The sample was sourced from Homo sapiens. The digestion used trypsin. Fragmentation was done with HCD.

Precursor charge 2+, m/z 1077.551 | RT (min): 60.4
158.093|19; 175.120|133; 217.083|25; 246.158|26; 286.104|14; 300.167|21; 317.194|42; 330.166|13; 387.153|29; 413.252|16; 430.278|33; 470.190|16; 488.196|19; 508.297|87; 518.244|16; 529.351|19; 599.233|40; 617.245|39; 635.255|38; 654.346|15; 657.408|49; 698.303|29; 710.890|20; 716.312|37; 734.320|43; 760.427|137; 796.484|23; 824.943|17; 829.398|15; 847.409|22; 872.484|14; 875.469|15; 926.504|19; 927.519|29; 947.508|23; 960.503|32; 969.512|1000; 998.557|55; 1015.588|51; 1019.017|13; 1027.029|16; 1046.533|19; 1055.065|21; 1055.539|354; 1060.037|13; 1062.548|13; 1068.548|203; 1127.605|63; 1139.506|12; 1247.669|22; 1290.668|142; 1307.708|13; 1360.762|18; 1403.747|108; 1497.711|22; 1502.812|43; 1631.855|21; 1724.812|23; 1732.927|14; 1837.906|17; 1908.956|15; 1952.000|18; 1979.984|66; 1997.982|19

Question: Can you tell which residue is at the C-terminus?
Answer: R, arginine.

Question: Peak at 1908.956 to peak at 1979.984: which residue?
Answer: For a gap of 71.028, the match is alanine (A), with residue mass 71.037.

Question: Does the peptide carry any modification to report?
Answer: No, none to report.

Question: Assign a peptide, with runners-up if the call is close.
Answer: TDSTTEVIYEAMRQVLAAR, 99%

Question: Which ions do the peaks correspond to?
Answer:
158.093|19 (y1-NH3); 175.120|133 (y1); 217.083|25 (b2); 246.158|26 (y2); 286.104|14 (b3-H2O); 300.167|21 (y3-NH3); 317.194|42 (y3); 330.166|13 (int TEV); 387.153|29 (b4-H2O); 413.252|16 (y4-NH3); 430.278|33 (y4); 470.190|16 (unknown); 488.196|19 (b5-H2O); 508.297|87 (y9 2+); 518.244|16 (unknown); 529.351|19 (y5); 599.233|40 (unknown); 617.245|39 (b6-H2O); 635.255|38 (b6); 654.346|15 (y11 2+); 657.408|49 (y6); 698.303|29 (unknown); 710.890|20 (y12 2+); 716.312|37 (b7-H2O); 734.320|43 (b7); 760.427|137 (y13 2+); 796.484|23 (y7-NH3); 824.943|17 (y14 2+); 829.398|15 (b8-H2O); 847.409|22 (b8); 872.484|14 (unknown); 875.469|15 (y15 2+); 926.504|19 (unknown); 927.519|29 (y8-NH3); 947.508|23 (unknown); 960.503|32 (y17-H2O 2+); 969.512|1000 (y17 2+); 998.557|55 (y9-NH3); 1015.588|51 (y9); 1019.017|13 (unknown); 1027.029|16 (y18 2+); 1046.533|19 (unknown); 1055.065|21 (unknown); 1055.539|354 (unknown); 1060.037|13 (unknown); 1062.548|13 (unknown); 1068.548|203 (prec-H2O 2+); 1127.605|63 (y10-NH3); 1139.506|12 (b10); 1247.669|22 (unknown); 1290.668|142 (y11-NH3); 1307.708|13 (y11); 1360.762|18 (unknown); 1403.747|108 (y12-NH3); 1497.711|22 (b13); 1502.812|43 (y13-NH3); 1631.855|21 (y14-NH3); 1724.812|23 (b15); 1732.927|14 (y15-NH3); 1837.906|17 (b16); 1908.956|15 (b17); 1952.000|18 (unknown); 1979.984|66 (b18); 1997.982|19 (unknown)

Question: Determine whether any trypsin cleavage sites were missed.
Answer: Yes; the enzyme missed 1, after R13.